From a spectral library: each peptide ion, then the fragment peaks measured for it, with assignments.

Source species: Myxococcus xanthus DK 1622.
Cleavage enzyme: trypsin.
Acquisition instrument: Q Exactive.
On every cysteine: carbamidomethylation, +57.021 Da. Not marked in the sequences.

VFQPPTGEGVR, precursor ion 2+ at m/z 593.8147
```
m/z: 84.045 Int.: 30 <imm. E-H2O>
m/z: 84.081 Int.: 4
m/z: 86.097 Int.: 32
m/z: 87.056 Int.: 3
m/z: 101.072 Int.: 74 <imm. Q>
m/z: 102.055 Int.: 3 <imm. E>
m/z: 110.071 Int.: 6
m/z: 120.081 Int.: 39 <imm. F>
m/z: 128.107 Int.: 3
m/z: 129.103 Int.: 7
m/z: 136.076 Int.: 5
m/z: 141.103 Int.: 6
m/z: 147.113 Int.: 3
m/z: 157.133 Int.: 4
m/z: 165.102 Int.: 4
m/z: 169.097 Int.: 7
m/z: 171.113 Int.: 4
m/z: 173.129 Int.: 15
m/z: 175.119 Int.: 19 <y(1)>
m/z: 181.097 Int.: 7
m/z: 185.129 Int.: 3
m/z: 187.144 Int.: 5
m/z: 199.181 Int.: 14
m/z: 201.124 Int.: 8
m/z: 208.108 Int.: 10
m/z: 209.092 Int.: 6
m/z: 215.140 Int.: 7
m/z: 219.149 Int.: 42 <a(2)>
m/z: 227.175 Int.: 8
m/z: 235.144 Int.: 3
m/z: 240.134 Int.: 3
m/z: 243.134 Int.: 2
m/z: 247.144 Int.: 22 <b(2)>
m/z: 250.119 Int.: 2
m/z: 264.171 Int.: 5
m/z: 276.134 Int.: 16 <FQ internal>
m/z: 297.154 Int.: 3
m/z: 298.213 Int.: 4
m/z: 315.165 Int.: 2
m/z: 331.209 Int.: 11 <y(3)>
m/z: 358.191 Int.: 17 <y(7)^2>
m/z: 375.202 Int.: 6 <b(3)>
m/z: 388.712 Int.: 18
m/z: 406.717 Int.: 49 <y(8)^2>
m/z: 461.741 Int.: 13 <y(9)-H2O^2>
m/z: 488.280 Int.: 2
m/z: 517.271 Int.: 6 <y(5)>
m/z: 533.257 Int.: 2
m/z: 547.286 Int.: 4
m/z: 563.293 Int.: 4
m/z: 585.295 Int.: 4 <prec-NH3^2>
m/z: 589.334 Int.: 6
m/z: 618.324 Int.: 9 <y(6)>
m/z: 710.350 Int.: 5 <b(7)-NH3>
m/z: 715.373 Int.: 32 <y(7)>
m/z: 777.325 Int.: 3
m/z: 794.418 Int.: 4 <y(8)-H2O>
m/z: 795.400 Int.: 4 <y(8)-NH3>
m/z: 812.426 Int.: 100 <y(8)>
m/z: 923.464 Int.: 7 <y(9)-NH3>
m/z: 940.482 Int.: 7 <y(9)>
m/z: 961.444 Int.: 6
m/z: 987.524 Int.: 8
m/z: 1002.473 Int.: 2
```
Certainty: 99%